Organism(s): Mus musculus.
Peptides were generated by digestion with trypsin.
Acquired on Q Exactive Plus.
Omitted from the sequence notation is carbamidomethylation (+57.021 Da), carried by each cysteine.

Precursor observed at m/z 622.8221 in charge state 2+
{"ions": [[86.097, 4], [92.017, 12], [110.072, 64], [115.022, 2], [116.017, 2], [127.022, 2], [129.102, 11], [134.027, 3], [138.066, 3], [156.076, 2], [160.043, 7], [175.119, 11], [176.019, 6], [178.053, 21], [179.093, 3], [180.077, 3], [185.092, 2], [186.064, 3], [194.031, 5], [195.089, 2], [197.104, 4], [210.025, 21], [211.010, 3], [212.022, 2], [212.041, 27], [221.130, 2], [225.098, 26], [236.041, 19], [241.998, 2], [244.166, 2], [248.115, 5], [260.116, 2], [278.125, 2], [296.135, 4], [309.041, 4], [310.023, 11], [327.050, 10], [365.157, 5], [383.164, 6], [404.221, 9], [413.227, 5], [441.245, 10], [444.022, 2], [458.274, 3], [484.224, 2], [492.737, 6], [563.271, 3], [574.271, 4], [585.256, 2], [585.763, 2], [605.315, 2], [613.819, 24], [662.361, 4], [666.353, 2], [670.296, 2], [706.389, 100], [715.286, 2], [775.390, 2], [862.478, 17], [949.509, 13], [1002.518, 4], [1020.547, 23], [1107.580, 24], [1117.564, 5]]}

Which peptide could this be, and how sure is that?
1. HSASPVVFSSAR (confidence 0.99)

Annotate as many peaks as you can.
* 110.072 = H immonium
* 175.119 = y1
* 197.104 = a2
* 225.098 = b2
* 278.125 = b3-H2O
* 296.135 = b3
* 365.157 = b4-H2O
* 383.164 = b4
* 613.819 = precursor-H2O^2+
* 666.353 = y6
* 862.478 = y8
* 949.509 = y9
* 1020.547 = y10
* 1107.580 = y11